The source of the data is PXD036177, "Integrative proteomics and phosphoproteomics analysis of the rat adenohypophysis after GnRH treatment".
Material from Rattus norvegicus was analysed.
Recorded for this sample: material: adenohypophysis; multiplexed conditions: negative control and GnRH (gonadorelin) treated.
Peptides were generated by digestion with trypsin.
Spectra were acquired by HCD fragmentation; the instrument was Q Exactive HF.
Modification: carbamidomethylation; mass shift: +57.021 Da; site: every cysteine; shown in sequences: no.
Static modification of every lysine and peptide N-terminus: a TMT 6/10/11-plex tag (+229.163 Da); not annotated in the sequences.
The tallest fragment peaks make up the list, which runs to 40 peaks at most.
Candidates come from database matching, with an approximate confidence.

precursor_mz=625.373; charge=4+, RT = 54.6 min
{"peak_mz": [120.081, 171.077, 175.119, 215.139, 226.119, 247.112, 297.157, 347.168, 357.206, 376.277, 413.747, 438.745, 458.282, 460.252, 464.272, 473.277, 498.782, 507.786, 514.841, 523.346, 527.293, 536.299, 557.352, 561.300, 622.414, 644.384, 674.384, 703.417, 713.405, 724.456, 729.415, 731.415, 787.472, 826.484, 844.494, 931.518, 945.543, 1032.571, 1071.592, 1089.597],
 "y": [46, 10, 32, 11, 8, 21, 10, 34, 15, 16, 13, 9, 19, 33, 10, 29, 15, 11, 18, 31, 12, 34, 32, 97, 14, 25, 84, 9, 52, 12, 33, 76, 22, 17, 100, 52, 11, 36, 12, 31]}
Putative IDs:
#1 APPSFFAQVPQAPPVLVFK (prob. 0.90)
Formula: C117[13C]8H190N24[15N]2O27
Explained intensity: 14%
Bond coverage: 5 of 18
Order not fixed by the main ion series: A1-F5, F6-A12, P13-L16
Marked peaks: imm F 120.08; y1 376.28; y7++ 514.84; y2 523.35; y3 622.41; b5 729.42
Looks chimeric with: DLVSSLTSGLLTIGDR (3+, m/z 626.03): y1 175.12; y3 347.17; b2 458.28; y4 460.25; b3 557.35; y5 561.30; b4 644.38; y6 674.38; b5 731.42; y7 787.47; b6 844.49; y9 931.52; b7 945.54; y10 1032.57; b9 1089.60